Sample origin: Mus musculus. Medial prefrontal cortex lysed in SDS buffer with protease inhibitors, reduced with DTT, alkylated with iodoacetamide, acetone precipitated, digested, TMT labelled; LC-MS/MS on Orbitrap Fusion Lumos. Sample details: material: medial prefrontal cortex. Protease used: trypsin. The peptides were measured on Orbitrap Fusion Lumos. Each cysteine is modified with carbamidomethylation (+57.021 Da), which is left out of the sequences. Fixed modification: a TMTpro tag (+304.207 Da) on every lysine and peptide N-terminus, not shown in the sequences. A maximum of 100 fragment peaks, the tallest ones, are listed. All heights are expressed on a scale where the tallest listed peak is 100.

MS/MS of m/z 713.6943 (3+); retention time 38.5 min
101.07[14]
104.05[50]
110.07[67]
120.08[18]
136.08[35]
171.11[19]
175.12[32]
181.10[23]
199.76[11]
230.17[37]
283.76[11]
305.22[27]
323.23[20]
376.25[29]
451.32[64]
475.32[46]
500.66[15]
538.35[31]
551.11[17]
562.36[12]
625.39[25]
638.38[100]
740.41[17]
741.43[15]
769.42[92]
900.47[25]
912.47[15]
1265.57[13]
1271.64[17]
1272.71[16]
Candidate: AVYMMPTEGDDSSK 0.99
Chemical formula: C79[13C]14H149N17[15N]4O31S2; Calculated monoisotopic mass: 2138.0521 Da; Mass error: +4.2 ppm; Bond coverage: 10 of 13; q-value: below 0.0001; Source protein: Ubiquitin carboxyl-terminal hydrolase 7 (Usp7, Q6A4J8); Order not fixed by the main ion series: P6-E8, G9-D10
Peaks accounted for:
immonium M: 104.05
immonium Y: 136.08
whole tag: 305.22
b1+: 376.25
y1+: 451.32
b2+: 475.32
y2+: 538.35
y3+: 625.39
b3+: 638.38
y4+: 740.41
b4+: 769.42
b5+: 900.47
y6+: 912.47